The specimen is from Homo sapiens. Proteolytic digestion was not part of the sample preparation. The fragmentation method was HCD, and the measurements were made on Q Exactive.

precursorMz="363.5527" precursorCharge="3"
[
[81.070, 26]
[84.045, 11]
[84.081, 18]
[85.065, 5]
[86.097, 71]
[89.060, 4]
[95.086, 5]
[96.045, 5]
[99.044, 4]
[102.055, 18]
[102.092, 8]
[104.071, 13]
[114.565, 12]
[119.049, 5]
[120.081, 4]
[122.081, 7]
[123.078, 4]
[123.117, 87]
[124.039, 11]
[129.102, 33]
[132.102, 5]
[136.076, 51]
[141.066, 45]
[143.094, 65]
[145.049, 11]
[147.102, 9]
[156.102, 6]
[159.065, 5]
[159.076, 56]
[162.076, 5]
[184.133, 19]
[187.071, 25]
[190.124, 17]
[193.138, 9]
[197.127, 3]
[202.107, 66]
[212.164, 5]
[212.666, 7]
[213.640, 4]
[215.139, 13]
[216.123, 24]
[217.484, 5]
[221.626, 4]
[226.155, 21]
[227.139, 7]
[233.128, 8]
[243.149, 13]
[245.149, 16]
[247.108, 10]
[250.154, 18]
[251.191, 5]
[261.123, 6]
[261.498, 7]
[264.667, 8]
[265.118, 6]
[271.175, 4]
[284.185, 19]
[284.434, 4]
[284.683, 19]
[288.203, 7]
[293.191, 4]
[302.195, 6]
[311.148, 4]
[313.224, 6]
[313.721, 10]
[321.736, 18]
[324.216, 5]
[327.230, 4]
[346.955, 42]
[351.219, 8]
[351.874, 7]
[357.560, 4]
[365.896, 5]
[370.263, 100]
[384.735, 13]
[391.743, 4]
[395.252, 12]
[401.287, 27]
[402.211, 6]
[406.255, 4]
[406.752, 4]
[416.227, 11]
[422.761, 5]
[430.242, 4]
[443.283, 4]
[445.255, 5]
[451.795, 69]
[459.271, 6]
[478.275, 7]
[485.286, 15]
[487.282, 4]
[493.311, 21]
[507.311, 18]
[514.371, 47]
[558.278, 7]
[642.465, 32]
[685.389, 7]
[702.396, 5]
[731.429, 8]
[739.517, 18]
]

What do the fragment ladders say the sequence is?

The 3+ precursor at m/z 363.5527 corresponds to a neutral mass of 1087.636 Da.

Start at 19.018 (water plus a proton) and follow the y series from the C-terminus:
y1 132.102: +113.084 = L/I
y2 288.203: +156.101 = R
y3 401.287: +113.084 = L/I
y4 514.371: +113.084 = L/I
y5 642.465: +128.094 = K
y6 739.517: +97.052 = P
Step from the last y ion to MH+: 349.13 = maybe W + Y; order not shown

Reading, N- to C-terminus: [349.13 Da]PKLLRL (unresolved stretches are given as masses). L = Leu or Ile.

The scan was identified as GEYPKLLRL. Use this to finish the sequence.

349.13: GEY, 349.127 by calculation
The whole peptide comes to 1087.639 Da, against 1087.636 measured.

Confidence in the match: 0.99
Fragment assignments:
m/z 84.05: immonium E-H2O
m/z 84.08: immonium K-NH3
m/z 86.10: immonium L/I
m/z 102.06: immonium E
m/z 132.10: y1
m/z 136.08: immonium Y
m/z 159.08: a2
m/z 187.07: b2
m/z 271.18: y2-NH3
m/z 288.20: y2
m/z 313.22: y5-NH3^2
m/z 321.74: y5^2
m/z 370.26: y6^2
m/z 401.29: y3
m/z 443.28: y7-NH3^2
m/z 451.80: y7^2
m/z 507.31: y8-H2O^2
m/z 514.37: y4
m/z 642.47: y5
m/z 739.52: y6